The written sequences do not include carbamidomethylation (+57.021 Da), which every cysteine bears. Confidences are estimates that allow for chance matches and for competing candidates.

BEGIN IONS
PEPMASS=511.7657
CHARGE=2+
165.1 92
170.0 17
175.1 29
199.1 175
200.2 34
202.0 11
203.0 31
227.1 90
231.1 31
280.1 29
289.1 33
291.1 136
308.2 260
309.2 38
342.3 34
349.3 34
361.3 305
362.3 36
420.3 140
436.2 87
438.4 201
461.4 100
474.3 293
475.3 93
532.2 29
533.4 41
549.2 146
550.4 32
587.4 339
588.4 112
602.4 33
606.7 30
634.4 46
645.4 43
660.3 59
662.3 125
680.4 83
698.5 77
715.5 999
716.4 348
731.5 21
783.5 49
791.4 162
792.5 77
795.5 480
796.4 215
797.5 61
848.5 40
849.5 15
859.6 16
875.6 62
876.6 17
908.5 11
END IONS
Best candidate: FCQLLWR
Match probability: 90%
Modifications: only the fixed ones
Molecular formula: C48H71N13O10S
Monoisotopic mass: 1021.5168 Da
Precursor neutral mass: 1021.517 Da
Residues whose order the peaks leave open: none
Matched peaks:
| m/z | ion |
|---|---|
| 175.1 | y1 |
| 361.3 | y2 |
| 474.3 | y3 |
| 587.4 | y4 |
| 715.5 | y5 |
| 875.6 | y6 |
| 438.4 | y6(2+) |
| 308.2 | b2 |
| 436.2 | b3 |
| 549.2 | b4 |
| 662.3 | b5 |
| 848.5 | b6 |
| 698.5 | y5-NH3 |
| 291.1 | b2-NH3 |
| 532.2 | b4-NH3 |
| 645.4 | b5-NH3 |
| 280.1 | a2 |
| 634.4 | a5 |
| 362.3 | y2 13C |
| 475.3 | y3 13C |
| 550.4 | b4 13C |
| 588.4 | y4 13C |
| 716.4 | y5 13C |
| 849.5 | b6 13C |
| 876.6 | y6 13C |

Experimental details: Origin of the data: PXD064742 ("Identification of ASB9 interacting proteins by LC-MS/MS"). The sample comes from Mus musculus. Testis lysate immunoprecipitated with anti-ASB9 antibody on Dynabeads A; SDS elution, SDS-PAGE, in-gel reduction, alkylation and tryptic digestion; C18 StageTip cleanup; LTQ Orbitrap Velos with CID ion-trap MS/MS; MaxQuant peak lists. Recorded for this sample: material: testis lysate; treatment: immunoprecipitation with anti-ASB9 antibody; extract: ASB9 immunoprecipitate, in-gel digest. Protease used: trypsin. Data acquired on LTQ Orbitrap Velos. Fragment masses are of low resolution, good to about 0.5 m/z.